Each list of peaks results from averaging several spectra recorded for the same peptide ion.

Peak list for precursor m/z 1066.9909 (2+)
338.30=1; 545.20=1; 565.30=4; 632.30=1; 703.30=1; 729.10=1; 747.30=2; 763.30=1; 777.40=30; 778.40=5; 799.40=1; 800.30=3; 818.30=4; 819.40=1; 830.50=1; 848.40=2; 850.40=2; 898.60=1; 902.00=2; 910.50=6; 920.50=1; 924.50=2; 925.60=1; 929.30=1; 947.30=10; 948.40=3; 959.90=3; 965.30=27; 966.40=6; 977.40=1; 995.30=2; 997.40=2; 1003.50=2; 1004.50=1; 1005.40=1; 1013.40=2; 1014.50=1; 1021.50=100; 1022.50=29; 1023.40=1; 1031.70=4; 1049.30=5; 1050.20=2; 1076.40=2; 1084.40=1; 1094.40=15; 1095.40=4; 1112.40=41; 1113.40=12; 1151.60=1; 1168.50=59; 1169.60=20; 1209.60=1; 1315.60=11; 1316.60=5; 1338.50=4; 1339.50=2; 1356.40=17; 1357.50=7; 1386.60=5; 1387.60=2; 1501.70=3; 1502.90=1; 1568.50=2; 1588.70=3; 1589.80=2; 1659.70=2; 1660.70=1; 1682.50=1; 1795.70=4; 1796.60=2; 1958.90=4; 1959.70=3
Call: DVVC[+57.0215]ASDAFFPFPDNIYR [0.99]
PTMs: carbamidomethylation on C4; Calculated monoisotopic mass: 2131.9673 Da; Intensity explained: 88%; Bonds covered: 13 of 17; Order not shown by the fragments: D1-V2, C4-A5, P13-D14, N15-I16
Peak labels: 545.20 (b5); 565.30 (y4); 777.40 (y6); 778.40 (y6 isotope); 800.30 (b8-H2O); 818.30 (b8); 819.40 (b8 isotope); 910.50 (y15++); 924.50 (y7); 925.60 (y7 isotope); 947.30 (b9-H2O); 948.40 (b9-H2O isotope); 959.90 (y16++); 965.30 (b9); 966.40 (b9 isotope); 1021.50 (y8); 1022.50 (y8 isotope); 1094.40 (b10-H2O); 1112.40 (b10); 1113.40 (b10 isotope); 1168.50 (y9); 1169.60 (y9 isotope); 1315.60 (y10); 1316.60 (y10 isotope); 1338.50 (b12-H2O); 1339.50 (b12-H2O isotope); 1356.40 (b12); 1357.50 (b12 isotope); 1386.60 (y11); 1387.60 (y11 isotope); 1501.70 (y12); 1588.70 (y13); 1589.80 (y13 isotope); 1795.70 (b16); 1796.60 (b16 isotope); 1958.90 (b17)

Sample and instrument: The sample analysed here came from Schizosaccharomyces pombe. Precursor fragmentation: CID. The fragment scans are low resolution (about ±0.5 m/z).